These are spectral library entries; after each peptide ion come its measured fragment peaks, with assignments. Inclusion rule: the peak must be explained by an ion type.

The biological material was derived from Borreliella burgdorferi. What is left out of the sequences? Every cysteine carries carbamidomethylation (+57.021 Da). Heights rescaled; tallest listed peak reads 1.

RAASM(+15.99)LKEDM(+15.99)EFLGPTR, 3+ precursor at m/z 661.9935
640.6606|1.000 p-CH4SO³⁺
618.3445|0.666 a6
430.2413|0.626 y4
690.3942|0.556 y6
543.3257|0.488 y5
1146.5437|0.486 y10-CH4SO
819.4370|0.401 y7
1017.5016|0.396 y9-CH4SO
646.3350|0.392 b6
902.4734|0.324 y8-CH4SO
582.3367|0.315 b6-CH4SO
533.2505|0.234 b5
1210.5417|0.229 y10
509.7536|0.188 b9²⁺
1081.4998|0.172 y9
966.4710|0.164 y8
175.1188|0.152 y1
469.2509|0.151 b5-CH4SO
710.4310|0.138 b7-CH4SO
373.2195|0.120 y3
505.2626|0.111 a5
656.3236|0.102 p-NH3³⁺
452.2400|0.102 b8²⁺
120.0807|0.094 Imm-F
413.2146|0.093 y4-NH3
386.2149|0.085 b4
1274.6396|0.077 y11-CH4SO
443.2346|0.071 b8-H2O²⁺
669.8232|0.069 y11²⁺
839.4728|0.064 b8-CH4SO
801.4269|0.063 y7-H2O
655.9907|0.060 p-H2O³⁺
954.5009|0.059 b9-CH4SO
Confidence in the match: very strong

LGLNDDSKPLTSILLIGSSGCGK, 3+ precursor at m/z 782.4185
652.2729|1.000 y7
765.3571|0.672 y8
878.4413|0.427 y9
129.1022|0.198 y1-H2O
595.2513|0.197 y6
991.5233|0.179 y10
508.2187|0.161 y5
421.1867|0.146 y4
1241.6378|0.117 b12
199.1805|0.114 int(IL-CO)
204.1343|0.097 y2
294.1818|0.093 int(PLT-H2O)
1503.8147|0.091 y15 M+1
364.1651|0.089 y3
1223.6260|0.088 b12-H2O
634.2625|0.084 y7-H2O
171.1129|0.083 b2
612.8197|0.083 b12-H2O²⁺ M+1
1502.8184|0.074 y15
1355.7217|0.072 b13 M+1
1354.7235|0.068 b13
1467.7972|0.068 b14
227.1753|0.068 int(IL)
312.1920|0.067 int(PLT)
668.8607|0.065 b13-H2O²⁺
211.1440|0.063 int(PL)
621.3257|0.061 b12²⁺
183.1492|0.060 int(PL-CO)
612.3170|0.059 b12-H2O²⁺
843.4211|0.053 b8
398.2406|0.052 b4
1053.5516|0.051 b10
513.2689|0.049 b5
147.1128|0.046 y1
284.1968|0.045 b3
747.3480|0.044 y8-H2O
826.3993|0.043 b8-NH3
1036.5312|0.042 b10-NH3
677.8683|0.042 b13²⁺
143.1179|0.040 a2
734.4071|0.038 b14²⁺
Confidence in the match: very strong